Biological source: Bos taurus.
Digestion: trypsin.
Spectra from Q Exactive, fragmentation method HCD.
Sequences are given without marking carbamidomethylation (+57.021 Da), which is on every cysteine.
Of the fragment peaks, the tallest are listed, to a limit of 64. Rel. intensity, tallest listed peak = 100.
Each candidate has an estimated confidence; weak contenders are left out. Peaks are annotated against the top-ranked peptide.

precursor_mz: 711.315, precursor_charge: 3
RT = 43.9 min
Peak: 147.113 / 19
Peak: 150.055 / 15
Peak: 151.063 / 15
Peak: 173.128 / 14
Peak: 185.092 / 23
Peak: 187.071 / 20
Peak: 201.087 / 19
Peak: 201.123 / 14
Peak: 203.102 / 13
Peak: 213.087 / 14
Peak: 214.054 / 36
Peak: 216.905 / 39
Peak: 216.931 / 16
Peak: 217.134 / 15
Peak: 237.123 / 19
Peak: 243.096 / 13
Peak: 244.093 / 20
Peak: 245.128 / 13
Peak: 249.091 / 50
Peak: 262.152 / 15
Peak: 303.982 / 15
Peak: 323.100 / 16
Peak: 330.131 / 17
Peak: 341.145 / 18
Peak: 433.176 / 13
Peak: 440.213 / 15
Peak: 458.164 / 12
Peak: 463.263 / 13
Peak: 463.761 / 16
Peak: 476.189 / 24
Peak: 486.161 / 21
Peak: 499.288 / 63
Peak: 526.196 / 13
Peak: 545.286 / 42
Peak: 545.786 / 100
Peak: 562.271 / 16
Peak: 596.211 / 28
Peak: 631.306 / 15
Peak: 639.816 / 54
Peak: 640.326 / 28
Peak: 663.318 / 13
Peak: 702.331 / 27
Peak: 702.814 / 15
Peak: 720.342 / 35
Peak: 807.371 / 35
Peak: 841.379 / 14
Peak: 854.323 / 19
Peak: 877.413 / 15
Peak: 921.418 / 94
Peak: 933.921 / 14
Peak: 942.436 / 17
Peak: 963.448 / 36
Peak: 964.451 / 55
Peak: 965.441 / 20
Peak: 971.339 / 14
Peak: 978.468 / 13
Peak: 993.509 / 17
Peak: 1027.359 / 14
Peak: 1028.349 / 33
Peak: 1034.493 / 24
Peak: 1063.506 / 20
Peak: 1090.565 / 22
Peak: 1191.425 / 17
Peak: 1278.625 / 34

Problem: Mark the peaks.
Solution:
- 185.092: b2-CH4SO
- 245.128: y2-NH3
- 249.091: b2
- 262.152: y2
- 433.176: b4-H2O
- 562.271: y4
- 631.306: y11-NH3++
- 639.816: y11++
- 663.318: y5
- 702.331: y6-H2O
- 720.342: y6
- 807.371: y7
- 841.379: y15++
- 854.323: b8
- 921.418: y8
- 933.921: y17-NH3++
- 942.436: y17++
- 1034.493: y9
- 1278.625: y11

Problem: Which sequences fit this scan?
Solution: TM(ox)TTNSSDPFLNSGTYHSR
Reliability: very high

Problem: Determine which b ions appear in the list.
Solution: b2 and b8.

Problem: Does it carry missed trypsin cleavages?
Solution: The peptide contains none.

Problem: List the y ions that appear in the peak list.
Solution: y2, y4, y5, y6, y7, y8, y9, y11, y15 and y17.